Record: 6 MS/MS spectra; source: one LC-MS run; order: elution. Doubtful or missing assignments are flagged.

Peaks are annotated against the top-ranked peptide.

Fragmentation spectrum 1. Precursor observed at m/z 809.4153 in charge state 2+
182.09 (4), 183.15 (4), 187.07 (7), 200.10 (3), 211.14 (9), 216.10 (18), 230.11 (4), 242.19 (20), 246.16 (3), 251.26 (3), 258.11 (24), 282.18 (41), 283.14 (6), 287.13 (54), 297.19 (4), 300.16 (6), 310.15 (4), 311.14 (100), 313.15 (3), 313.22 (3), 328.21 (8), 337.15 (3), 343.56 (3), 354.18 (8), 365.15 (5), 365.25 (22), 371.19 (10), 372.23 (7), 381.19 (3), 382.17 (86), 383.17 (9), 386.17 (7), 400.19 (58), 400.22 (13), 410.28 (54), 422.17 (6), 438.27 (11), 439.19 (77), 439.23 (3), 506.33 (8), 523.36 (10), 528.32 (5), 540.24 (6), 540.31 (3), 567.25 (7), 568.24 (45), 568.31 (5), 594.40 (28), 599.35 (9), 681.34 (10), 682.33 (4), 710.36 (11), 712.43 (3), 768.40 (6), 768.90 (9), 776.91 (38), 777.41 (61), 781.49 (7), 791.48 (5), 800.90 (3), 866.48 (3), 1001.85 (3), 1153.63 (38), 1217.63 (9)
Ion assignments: no ion series assigned
Best hit: unidentified

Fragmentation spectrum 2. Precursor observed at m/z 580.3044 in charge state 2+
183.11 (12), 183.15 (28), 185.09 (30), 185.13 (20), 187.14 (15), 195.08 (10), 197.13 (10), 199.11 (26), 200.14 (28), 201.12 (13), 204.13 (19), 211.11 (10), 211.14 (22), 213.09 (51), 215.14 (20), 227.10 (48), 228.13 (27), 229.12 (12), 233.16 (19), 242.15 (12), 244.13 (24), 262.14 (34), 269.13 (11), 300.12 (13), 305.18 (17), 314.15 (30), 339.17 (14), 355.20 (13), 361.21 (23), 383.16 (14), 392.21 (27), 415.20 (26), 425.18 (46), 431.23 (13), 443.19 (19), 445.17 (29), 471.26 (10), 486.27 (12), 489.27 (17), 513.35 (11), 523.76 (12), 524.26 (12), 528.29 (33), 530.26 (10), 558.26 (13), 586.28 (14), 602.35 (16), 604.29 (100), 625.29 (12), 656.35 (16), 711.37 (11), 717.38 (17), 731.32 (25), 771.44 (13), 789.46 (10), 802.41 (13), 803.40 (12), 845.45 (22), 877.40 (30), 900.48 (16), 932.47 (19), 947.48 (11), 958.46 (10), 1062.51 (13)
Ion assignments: 183.15 = a2; 211.14 = b2; 244.13 = y2-H2O; 262.14 = y2; 361.21 = y3; 471.26 = y4-H2O; 489.27 = y4; 523.76 = y8^2; 524.26 = y8^2 iso1; 530.26 = a4; 558.26 = b4; 602.35 = y5; 802.41 = y6-H2O; 803.40 = y6-NH3
Best hit: IPEW(diox)IQVDK
Assignment confidence: probable
Chemical formula: C53H82N12O17
Mass error: +1.9 ppm
Bonds covered: 6 of 8
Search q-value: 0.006
Taxon: Chlorobaculum tepidum
Stretches of unproven order: E3-W4, D8-K9

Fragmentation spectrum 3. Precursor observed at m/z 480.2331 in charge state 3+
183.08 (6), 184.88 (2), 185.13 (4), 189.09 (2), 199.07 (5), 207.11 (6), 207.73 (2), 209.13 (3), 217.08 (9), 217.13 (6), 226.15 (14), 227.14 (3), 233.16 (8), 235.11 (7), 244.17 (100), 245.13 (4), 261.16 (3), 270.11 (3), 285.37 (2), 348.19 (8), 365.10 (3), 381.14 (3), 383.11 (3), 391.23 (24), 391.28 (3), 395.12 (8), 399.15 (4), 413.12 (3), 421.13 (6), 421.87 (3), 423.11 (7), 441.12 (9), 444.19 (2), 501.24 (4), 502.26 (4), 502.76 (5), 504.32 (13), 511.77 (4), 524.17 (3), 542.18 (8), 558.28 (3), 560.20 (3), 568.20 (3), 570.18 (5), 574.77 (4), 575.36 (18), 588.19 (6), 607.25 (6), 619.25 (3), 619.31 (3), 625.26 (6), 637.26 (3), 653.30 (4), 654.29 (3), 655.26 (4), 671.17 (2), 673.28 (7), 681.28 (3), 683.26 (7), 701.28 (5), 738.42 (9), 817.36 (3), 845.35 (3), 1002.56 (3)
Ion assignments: 185.13 = int. AL; 189.09 = int. SE-CO; 199.07 = int. SE-H2O; 207.11 = int. YA-CO; 217.08 = int. SE; 217.13 = int. FP-CO; 226.15 = y2-H2O; 227.14 = y2-NH3; 233.16 = int. FL-CO; 235.11 = int. YA; 244.17 = y2; 245.13 = int. FP; 261.16 = int. FL; 348.19 = int. LYA; 391.23 = y3; 413.12 = a4; 423.11 = b4-H2O; 441.12 = b4; 504.32 = y4; 560.20 = a5; 570.18 = b5-H2O; 575.36 = y5; 588.19 = b5; 673.28 = a6; 683.26 = b6-H2O; 701.28 = b6; 738.42 = y6
Best hit: EASEFLYALFPK plus an aluminium ion in place of three protons (+23.958 Da), site not determined
Assignment confidence: probable
Taxon: Chlorobaculum tepidum

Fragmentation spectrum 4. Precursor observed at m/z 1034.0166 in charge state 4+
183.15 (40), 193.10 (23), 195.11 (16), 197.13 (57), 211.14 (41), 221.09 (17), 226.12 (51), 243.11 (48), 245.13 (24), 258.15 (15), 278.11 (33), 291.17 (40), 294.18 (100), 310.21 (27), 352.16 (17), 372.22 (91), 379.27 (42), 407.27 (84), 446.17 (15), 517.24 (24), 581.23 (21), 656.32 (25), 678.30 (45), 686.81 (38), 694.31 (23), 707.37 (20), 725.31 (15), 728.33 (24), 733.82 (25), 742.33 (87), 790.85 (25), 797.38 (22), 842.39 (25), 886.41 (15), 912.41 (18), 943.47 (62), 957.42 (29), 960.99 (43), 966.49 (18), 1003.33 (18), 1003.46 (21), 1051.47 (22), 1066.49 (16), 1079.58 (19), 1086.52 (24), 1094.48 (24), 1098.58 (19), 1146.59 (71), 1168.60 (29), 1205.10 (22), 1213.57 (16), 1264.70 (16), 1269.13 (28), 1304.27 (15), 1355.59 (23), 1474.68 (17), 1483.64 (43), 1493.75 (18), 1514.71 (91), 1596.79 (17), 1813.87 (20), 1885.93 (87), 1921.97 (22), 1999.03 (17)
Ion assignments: 243.11 = int. NAG; 258.15 = y2-NH3; 278.11 = b2; 294.18 = int. PPV; 310.21 = int. PVI; 372.22 = y3; 407.27 = int. PPVI; 656.32 = b6; 678.30 = b11^2; 733.82 = b12-NH3^2; 742.33 = b12^2; 790.85 = b13^2; 842.39 = b7; 912.41 = b15-NH3^2; 943.47 = y16^2; 957.42 = b8; 1066.49 = a9; 1094.48 = b9; 1146.59 = y20^2; 1168.60 = y10; 1355.59 = b11; 1483.64 = b12; 1885.93 = y16
Best hit: YNAGLHWDHFNQPIFPPVIPQTLYDAVRPEEDPQK selected as M+1
Assignment confidence: probable
Chemical formula: C192H275N49O54
Bonds covered: 12 of 34
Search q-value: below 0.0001
Taxon: Chlorobaculum tepidum
Stretches of unproven order: Y1-N2, A3-H6, F10-N11, I14-F15, P16-I19, P20-D25, A26-D32, P33-K35

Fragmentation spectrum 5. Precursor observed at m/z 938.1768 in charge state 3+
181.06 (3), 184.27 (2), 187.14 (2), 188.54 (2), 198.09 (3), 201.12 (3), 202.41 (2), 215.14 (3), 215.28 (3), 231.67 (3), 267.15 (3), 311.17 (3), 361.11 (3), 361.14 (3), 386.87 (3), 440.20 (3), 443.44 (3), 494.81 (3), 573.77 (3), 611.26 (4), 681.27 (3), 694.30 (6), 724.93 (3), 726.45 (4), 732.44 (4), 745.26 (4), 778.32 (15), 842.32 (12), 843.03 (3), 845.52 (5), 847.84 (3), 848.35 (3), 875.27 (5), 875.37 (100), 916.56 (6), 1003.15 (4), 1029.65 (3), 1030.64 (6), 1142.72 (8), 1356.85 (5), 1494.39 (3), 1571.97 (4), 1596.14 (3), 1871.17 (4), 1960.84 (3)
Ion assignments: 732.44 = y7; 843.03 = y16^2; 845.52 = y8; 916.56 = y9; 1029.65 = y10; 1142.72 = y11; 1356.85 = y13; 1571.97 = y15
Best hit: QN(deam)FDTSYGLTLSQTLLLALTGKGLTR
Assignment confidence: possible
Other candidates: QNFDTSYGLTLSQTLLLALTGKGLTR selected as M+1 (unlikely); Q(deam)NFDTSYGLTLSQTLLLALTGKGLTR (unlikely)
A deamidated peptide is hard to tell from a heavier isotope of the unmodified one.
Taxon: Chlorobaculum tepidum

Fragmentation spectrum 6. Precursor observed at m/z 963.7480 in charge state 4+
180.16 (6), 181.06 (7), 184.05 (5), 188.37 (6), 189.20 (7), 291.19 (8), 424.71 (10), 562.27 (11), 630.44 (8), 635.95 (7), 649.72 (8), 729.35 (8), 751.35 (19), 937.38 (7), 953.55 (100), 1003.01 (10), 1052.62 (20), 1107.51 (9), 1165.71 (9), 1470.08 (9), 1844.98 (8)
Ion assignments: 424.71 = b7^2; 562.27 = b9^2; 751.35 = b6; 953.55 = y9; 1052.62 = y10; 1165.71 = y11
Best hit: RM(ox)VFSNPFQLIGYAADMGKDTAQQIVPGVQNLIGR selected as M+1
Assignment confidence: possible

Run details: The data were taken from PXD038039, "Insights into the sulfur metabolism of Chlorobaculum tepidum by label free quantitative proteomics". Taxon: Chlorobaculum tepidum TLS. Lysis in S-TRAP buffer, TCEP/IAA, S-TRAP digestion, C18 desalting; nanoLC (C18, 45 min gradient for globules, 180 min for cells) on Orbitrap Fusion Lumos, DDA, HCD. Conditions of this sample: material: whole cell lysate; time: 40 hours post incubation. The peptides come from proteins digested with trypsin. Fragmentation = HCD.